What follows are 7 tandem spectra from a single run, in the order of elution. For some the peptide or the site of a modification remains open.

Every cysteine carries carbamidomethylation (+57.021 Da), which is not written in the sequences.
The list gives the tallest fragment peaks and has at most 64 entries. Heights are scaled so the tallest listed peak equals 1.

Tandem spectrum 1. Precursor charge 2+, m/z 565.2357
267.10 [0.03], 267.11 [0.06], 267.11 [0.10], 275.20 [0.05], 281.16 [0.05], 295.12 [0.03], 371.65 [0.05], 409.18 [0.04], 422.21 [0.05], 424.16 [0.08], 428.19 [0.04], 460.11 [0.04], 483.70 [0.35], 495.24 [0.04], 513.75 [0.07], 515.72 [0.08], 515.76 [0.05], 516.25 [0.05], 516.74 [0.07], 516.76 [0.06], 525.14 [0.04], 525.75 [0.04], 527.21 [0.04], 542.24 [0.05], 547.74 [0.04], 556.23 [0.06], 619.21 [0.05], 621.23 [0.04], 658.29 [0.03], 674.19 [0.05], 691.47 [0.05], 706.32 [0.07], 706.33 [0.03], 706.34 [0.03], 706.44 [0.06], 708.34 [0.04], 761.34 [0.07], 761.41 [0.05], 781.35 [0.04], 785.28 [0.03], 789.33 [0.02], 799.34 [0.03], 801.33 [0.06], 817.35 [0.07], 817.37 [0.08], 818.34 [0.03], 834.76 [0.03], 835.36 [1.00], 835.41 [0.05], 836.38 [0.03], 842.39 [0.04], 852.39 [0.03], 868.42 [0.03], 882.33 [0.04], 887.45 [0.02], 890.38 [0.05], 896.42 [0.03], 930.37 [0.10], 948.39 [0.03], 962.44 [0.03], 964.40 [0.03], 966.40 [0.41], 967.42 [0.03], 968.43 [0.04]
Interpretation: YMEY(+79.97)STKK 0.95
Formula: C47H73N10O18PS | Monoisotopic mass: 1128.4563 Da | Intensity explained: 52% | Bonds covered: 4 of 7 | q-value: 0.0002 | Protein's organism: Homo sapiens | Stretches of unproven order: Y4-T6
Explained peaks: 275.20 (y2); 706.32 (y5); 835.36 (y6); 966.40 (y7); 483.70 (y7^2+); 295.12 (b2); 424.16 (b3); 817.35 (y6-18); 818.34 (y6-17); 409.18 (y6-18^2+); 948.39 (y7-18); 267.11 (a2); 516.25 (p-98^2+); 556.23 (p-18^2+); 460.11 (internal EY(+79.97)S)

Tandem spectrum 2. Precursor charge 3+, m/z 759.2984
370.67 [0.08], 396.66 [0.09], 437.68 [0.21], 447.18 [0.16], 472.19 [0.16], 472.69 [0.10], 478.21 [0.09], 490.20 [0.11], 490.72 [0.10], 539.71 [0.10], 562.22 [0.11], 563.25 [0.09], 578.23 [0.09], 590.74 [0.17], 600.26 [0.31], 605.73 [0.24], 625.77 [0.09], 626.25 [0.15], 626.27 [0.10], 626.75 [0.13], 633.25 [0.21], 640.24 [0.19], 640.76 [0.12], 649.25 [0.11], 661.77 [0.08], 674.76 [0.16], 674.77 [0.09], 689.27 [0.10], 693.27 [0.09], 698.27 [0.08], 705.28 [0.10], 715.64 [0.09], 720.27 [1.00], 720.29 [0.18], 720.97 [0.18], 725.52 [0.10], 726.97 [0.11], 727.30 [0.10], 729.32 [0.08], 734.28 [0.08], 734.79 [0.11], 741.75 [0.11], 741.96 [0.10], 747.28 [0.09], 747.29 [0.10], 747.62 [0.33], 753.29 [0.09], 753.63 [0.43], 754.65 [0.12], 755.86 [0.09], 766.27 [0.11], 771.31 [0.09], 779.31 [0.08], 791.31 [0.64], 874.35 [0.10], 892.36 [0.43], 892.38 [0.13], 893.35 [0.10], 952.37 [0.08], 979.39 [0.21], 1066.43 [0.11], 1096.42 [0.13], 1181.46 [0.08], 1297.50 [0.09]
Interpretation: EDKS(+79.97)PETGTAGGSSTASY(+79.97)SAGR 0.98
Formula: C84H136N26O44P2 | Monoisotopic mass: 2274.8679 Da | Intensity explained: 58% | Bonds covered: 12 of 21 | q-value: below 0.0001 | Protein's organism: Homo sapiens | Stretches of unproven order: E1-K3, S4-E6, G8-T9, Y18-R22
Explained peaks: 633.25 (y5); 720.27 (y6); 791.31 (y7); 892.36 (y8); 979.39 (y9); 490.20 (y9^2+); 1066.43 (y10); 562.22 (y11^2+); 590.74 (y12^2+); 626.25 (y13^2+); 705.28 (y15^2+); 952.37 (y19^2+); 766.27 (b6); 1096.42 (b10); 605.73 (b12^2+); 1297.50 (b13); 649.25 (b13^2+); 874.35 (y8-18); 437.68 (y8-18^2+); 747.29 (y16-17^2+); 539.71 (b10-18^2+); 600.26 (b13-98^2+); 640.24 (b13-18^2+); 734.28 (b15-18^2+); 734.79 (b15-17^2+); 753.29 (p-18^3+); 753.63 (p-17^3+)

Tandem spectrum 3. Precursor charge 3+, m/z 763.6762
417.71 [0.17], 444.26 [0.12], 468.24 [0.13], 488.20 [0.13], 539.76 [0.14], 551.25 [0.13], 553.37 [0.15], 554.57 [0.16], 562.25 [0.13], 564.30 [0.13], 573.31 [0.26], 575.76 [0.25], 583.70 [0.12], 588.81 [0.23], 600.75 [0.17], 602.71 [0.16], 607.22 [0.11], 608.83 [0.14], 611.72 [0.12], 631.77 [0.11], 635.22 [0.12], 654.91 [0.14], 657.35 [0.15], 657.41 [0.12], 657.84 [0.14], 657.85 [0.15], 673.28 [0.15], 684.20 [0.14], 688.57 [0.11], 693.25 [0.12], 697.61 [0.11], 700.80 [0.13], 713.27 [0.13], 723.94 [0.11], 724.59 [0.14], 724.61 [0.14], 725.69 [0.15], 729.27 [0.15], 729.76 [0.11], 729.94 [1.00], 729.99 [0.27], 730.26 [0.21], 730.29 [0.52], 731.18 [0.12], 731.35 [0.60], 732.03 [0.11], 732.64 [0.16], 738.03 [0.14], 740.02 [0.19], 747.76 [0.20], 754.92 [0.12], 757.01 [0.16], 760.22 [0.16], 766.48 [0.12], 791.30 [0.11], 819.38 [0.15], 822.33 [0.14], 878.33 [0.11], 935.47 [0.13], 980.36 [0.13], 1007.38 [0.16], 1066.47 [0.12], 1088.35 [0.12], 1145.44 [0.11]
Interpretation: AERTS(+79.97)PSS(+79.97)PAPLPHQEATPR 0.35; alternatively AERTS(+79.97)PS(+79.97)SPAPLPHQEATPR 0.20; alternatively AERT(+79.97)S(+79.97)PSSPAPLPHQEATPR 0.20; alternatively AERTSPS(+79.97)S(+79.97)PAPLPHQEATPR 0.05
Explained peaks (best match): 444.26 (y4); 573.31 (y5); 935.47 (y8); 468.24 (y8^2+); 608.83 (y11^2+); 657.35 (y12^2+); 564.30 (y10-18^2+); 607.22 (b5-18); 791.30 (b7-18); 878.33 (b8-98); 488.20 (b9-98^2+); 657.85 (y12^2+ 13C)

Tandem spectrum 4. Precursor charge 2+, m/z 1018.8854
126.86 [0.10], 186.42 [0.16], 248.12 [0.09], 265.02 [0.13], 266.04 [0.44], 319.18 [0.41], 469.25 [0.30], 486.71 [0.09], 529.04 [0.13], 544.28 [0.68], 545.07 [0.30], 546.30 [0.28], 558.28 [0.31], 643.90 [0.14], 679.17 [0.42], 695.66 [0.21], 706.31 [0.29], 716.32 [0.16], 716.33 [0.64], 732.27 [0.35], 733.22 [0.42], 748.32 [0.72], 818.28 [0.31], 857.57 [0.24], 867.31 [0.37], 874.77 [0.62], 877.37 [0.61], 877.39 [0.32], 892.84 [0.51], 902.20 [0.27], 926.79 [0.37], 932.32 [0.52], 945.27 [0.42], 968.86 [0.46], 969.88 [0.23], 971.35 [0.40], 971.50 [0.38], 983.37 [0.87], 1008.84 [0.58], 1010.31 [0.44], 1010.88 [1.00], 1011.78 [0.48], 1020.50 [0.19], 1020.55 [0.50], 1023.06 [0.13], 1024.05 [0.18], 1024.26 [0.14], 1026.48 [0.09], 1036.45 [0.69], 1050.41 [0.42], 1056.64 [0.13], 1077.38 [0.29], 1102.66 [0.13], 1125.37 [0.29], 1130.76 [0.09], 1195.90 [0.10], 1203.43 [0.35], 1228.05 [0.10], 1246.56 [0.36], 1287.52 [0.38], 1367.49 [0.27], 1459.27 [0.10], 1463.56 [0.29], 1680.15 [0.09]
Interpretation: AYADSYYY(+79.97)EDGDQPGSR 0.85
Formula: C85H114N21O36P | Monoisotopic mass: 2035.7473 Da | Intensity explained: 19% | Bonds covered: 6 of 16 | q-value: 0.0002 | Protein's organism: Homo sapiens | Stretches of unproven order: Y2-Y7, E9-D10, G11-D12, Q13-P14, G15-R17
Explained peaks: 319.18 (y3); 544.28 (y5); 716.33 (y7); 1203.43 (y10); 983.37 (y16^2+); 1077.38 (b8); 892.84 (y15-18^2+); 969.88 (p-98^2+)

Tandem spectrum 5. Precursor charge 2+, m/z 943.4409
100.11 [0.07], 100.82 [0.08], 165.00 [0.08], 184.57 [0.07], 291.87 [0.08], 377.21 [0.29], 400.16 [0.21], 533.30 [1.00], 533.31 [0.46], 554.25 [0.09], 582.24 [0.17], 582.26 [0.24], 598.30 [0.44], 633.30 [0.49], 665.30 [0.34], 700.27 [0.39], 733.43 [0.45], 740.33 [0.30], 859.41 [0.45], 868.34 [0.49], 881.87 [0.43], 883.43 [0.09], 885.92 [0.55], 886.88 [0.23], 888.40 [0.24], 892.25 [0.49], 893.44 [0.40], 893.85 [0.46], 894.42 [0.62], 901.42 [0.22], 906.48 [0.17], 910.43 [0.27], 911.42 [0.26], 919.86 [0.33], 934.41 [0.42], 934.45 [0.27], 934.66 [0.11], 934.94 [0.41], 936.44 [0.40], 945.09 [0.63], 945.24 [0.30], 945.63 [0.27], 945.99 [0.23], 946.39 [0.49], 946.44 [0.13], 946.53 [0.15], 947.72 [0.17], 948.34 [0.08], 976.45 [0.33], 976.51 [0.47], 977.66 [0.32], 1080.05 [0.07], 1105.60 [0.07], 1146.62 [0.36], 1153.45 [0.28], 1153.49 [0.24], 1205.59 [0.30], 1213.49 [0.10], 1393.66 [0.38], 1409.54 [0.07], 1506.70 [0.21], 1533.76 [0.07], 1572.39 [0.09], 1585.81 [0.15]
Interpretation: IHEDSTGGIY(+79.97)TVGVTTR 0.99
Formula: C77H125N22O31P | Monoisotopic mass: 1884.8619 Da | Intensity explained: 22% | Bonds covered: 8 of 16 | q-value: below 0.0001 | Protein's organism: Homo sapiens | Stretches of unproven order: H2-E3, D4-S5, T6-G7, G8-I9, T11-V12, G13-V14, T15-R17
Explained peaks: 377.21 (y3); 533.31 (y5); 733.43 (y7); 976.45 (y8); 1506.70 (y14); 886.88 (y16^2+); 582.24 (b5); 740.33 (b7); 910.43 (b9); 1153.45 (b10); 665.30 (b6-18); 554.25 (a5); 934.45 (p-18^2+); 934.94 (p-17^2+)

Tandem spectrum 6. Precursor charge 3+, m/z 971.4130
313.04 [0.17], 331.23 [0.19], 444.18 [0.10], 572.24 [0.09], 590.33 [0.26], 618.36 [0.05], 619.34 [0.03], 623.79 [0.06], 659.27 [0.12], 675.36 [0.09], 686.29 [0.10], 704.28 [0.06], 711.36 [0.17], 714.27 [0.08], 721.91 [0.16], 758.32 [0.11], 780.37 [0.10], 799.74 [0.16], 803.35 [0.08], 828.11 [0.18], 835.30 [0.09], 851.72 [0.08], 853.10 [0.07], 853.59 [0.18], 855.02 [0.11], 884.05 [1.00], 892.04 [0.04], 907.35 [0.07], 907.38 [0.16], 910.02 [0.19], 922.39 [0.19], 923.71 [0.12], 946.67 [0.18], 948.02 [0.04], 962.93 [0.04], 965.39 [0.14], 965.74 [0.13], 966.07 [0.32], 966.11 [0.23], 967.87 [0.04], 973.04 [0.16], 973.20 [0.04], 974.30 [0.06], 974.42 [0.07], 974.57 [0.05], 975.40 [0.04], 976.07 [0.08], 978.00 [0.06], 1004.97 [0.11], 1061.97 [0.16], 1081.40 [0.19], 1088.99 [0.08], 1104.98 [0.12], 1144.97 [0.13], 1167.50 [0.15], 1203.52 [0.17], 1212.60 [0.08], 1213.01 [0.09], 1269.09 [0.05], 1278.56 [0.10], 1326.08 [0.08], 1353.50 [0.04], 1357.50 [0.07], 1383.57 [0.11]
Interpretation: FDPETNSDDACTY(+79.97)HPGVPVFHDALK 0.60
Explained peaks: 331.23 (y3); 590.33 (y11^2+); 780.37 (y13^2+); 1104.98 (y19^2+); 884.05 (y23^3+); 922.39 (y24^3+); 704.28 (b6); 1353.50 (b12); 1383.57 (b24^2+); 1203.52 (y21-18^2+); 572.24 (b5-18); 686.29 (b6-18); 965.74 (p-17^3+); 966.07 (p-17^3+ 13C)

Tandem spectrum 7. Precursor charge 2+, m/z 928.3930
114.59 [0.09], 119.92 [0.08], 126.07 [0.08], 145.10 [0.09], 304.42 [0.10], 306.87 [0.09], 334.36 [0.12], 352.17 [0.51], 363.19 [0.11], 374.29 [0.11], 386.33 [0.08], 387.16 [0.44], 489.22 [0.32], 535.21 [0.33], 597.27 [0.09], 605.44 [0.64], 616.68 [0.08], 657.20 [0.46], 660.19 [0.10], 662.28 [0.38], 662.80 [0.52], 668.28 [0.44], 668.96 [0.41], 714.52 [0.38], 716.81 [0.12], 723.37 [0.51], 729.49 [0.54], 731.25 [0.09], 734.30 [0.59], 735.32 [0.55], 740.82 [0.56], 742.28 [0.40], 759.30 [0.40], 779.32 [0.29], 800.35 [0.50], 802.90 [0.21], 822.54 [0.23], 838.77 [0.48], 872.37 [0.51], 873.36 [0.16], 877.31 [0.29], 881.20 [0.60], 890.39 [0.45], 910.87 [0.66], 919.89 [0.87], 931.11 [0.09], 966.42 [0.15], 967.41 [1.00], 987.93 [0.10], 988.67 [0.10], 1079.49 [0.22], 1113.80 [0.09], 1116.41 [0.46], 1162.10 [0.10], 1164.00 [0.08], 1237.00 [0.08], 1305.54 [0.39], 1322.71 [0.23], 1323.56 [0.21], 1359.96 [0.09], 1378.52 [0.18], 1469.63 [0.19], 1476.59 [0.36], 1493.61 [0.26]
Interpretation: EQEFQDIY(+79.97)NFVESK 0.90
Formula: C80H115N18O31P | Monoisotopic mass: 1854.7713 Da | Intensity explained: 30% | Bonds covered: 6 of 13 | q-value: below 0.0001 | Protein's organism: Homo sapiens | Stretches of unproven order: E1-E3, F4-Q5, N9-V11, E12-K14
Explained peaks: 363.19 (y3); 723.37 (y6); 1079.49 (y8); 1469.63 (y11); 735.32 (y11^2+); 662.28 (b5); 890.39 (b7); 1493.61 (b11); 1305.54 (y10-17); 759.30 (b6-18); 872.37 (b7-18); 873.36 (b7-17); 1116.41 (b8-17); 1476.59 (b11-17); 919.89 (p-17^2+)

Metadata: Source organism: Homo sapiens. The sample: strain: HEK293T; material: cell lysate; extract: TiO2 phosphopeptide enrichment. The peptides result from digestion with trypsin.